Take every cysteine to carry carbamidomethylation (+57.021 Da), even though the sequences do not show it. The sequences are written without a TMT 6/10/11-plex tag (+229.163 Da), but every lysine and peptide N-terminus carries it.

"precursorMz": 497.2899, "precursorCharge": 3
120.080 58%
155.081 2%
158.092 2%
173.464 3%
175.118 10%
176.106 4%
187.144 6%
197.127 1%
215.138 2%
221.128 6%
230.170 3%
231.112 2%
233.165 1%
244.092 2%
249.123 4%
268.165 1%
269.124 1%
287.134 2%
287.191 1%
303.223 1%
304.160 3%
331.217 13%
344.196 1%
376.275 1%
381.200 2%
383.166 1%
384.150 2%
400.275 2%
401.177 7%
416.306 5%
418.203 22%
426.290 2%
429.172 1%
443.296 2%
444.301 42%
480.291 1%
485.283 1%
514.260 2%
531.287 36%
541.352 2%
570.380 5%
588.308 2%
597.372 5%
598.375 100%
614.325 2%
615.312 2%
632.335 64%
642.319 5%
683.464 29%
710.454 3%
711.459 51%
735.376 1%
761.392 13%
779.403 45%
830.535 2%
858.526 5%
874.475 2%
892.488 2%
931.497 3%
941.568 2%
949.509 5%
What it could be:
  TLPGLFTLNER (prob. 0.99)
Modified residues: only the fixed ones
Molecular formula: C65[13C]4H113N16[15N]O19
Monoisotopic mass: 1488.8503 Da
Mass error: -1.6 ppm
Explained intensity: 93%
Source protein: Phosphatidylserine decarboxylase proenzyme 1, mitochondrial (PSD1, G0SGZ1)
Location: 369-379
Species: Chaetomium thermophilum
Measured neutral mass: 1488.848 Da
Peaks accounted for:
598.375,b4
632.335,y5
120.080,immonium F
711.459,b5
779.403,y6
444.301,b2
531.287,y4
683.464,a5
418.203,y3
761.392,y6-H2O
331.217,b1
175.118,y1
401.177,y3-NH3
187.144,internal TL-CO
221.128,internal FT-CO
570.380,a4
858.526,b6
416.306,a2
949.509,y8
249.123,internal FT
230.170,intact tag
304.160,y2
931.497,y8-H2O
941.568,b7-H2O
892.488,y7
615.312,y5-NH3
381.200,y6-H2O++
614.325,y5-H2O
231.112,internal FT-H2O
244.092,internal NE
287.134,y2-NH3
514.260,y4-NH3
541.352,b3
830.535,a6
426.290,b2-H2O
874.475,y7-H2O
215.138,internal TL
155.081,internal PG
158.092,y1-NH3
268.165,internal LPG
303.223,a1
197.127,internal TL-H2O

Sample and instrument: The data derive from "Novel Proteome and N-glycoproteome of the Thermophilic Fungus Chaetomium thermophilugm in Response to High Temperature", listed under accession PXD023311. Taxonomy: Thermochaetoides thermophila. Conditions of this sample: strain: CGMCC 3.17990; material: mycelium; medium: CCM medium; time: 3 days growth; temperature: 30, 50 and 55 °C mixed in one TMT set; fraction: 5. The sample was digested using trypsin. For these measurements the instrument was Q Exactive Plus and fragmentation was done by HCD.